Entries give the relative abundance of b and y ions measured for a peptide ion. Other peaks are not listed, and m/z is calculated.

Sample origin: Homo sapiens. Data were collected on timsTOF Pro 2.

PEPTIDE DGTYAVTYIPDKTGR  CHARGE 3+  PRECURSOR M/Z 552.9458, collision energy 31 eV
274.103 13 b3
337.185 29 y6^2
393.727 32 y7^2
461.283 45 y4
525.783 49 y9^2
575.317 33 y10^2
576.310 36 y5
610.835 12 y11^2
673.363 100 y6
692.367 20 y12^2
786.447 15 y7
949.510 38 y8
1050.558 11 y9
1149.626 5 y10
1220.663 11 y11

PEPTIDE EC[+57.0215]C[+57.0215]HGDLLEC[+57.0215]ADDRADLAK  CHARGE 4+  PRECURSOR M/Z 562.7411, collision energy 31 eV
331.234 100 y3
394.717 55 y7^2
446.261 85 y4
450.111 24 b3
452.230 54 y8^2
487.749 10 y9^2
517.298 23 y5
567.764 62 y10^2
632.285 44 y11^2
673.399 11 y6
759.219 47 b6
788.426 73 y7
872.303 46 b7
899.923 40 y16^2
903.453 11 y8
974.490 11 y9
1134.521 11 y10
1263.563 10 y11

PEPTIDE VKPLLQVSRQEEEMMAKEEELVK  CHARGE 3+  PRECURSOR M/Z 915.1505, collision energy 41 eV
488.308 54 y4
538.786 72 y9^2
551.392 46 b5
604.307 58 y10^2
617.350 34 y5
639.880 100 b11^2
668.828 30 y11^2
679.450 66 b6
704.401 34 b12^2
746.393 84 y6
834.443 68 b14^2
874.488 16 y7
939.950 84 y15^2
945.525 30 y8
999.529 58 b17^2
1064.050 26 b18^2
1097.030 37 y18^2
1153.572 13 y19^2
1193.093 71 b20^2
1207.606 13 y10
1249.635 13 b21^2
1258.640 83 y21^2
1299.169 50 b22^2
1536.838 13 b13

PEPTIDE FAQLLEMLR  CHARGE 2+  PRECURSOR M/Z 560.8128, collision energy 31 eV
288.203 39 y2
347.171 30 b3
419.243 39 y3
460.255 7 b4
548.286 76 y4
661.370 100 y5
774.454 57 y6
902.513 50 y7
973.550 27 y8

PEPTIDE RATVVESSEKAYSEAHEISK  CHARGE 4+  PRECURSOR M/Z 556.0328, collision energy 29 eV
234.145 8 y2
264.169 11 b5^2
307.169 58 y5^2
329.193 20 b3
347.229 21 y3
407.209 34 y7^2
428.262 100 b4
450.725 30 y8^2
476.271 27 y4
527.330 56 b5
532.256 37 y9^2
579.809 36 b11^2
613.330 53 y5
631.822 18 y11^2
656.373 31 b6
661.341 23 b12^2
684.367 18 y6
696.344 53 y12^2
743.405 19 b7
769.378 16 b14^2
783.376 35 y14^2
804.897 18 b15^2
813.410 61 y7
900.442 74 y8
959.479 10 b9
1063.505 8 y9
1134.543 20 y10
1158.611 37 b11
1262.638 50 y11
1565.744 20 y14

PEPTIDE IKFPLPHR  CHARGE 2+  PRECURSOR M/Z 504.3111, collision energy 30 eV
242.186 11 b2
389.255 37 b3
409.231 100 y3
522.315 34 y4
619.367 78 y5
766.436 48 y6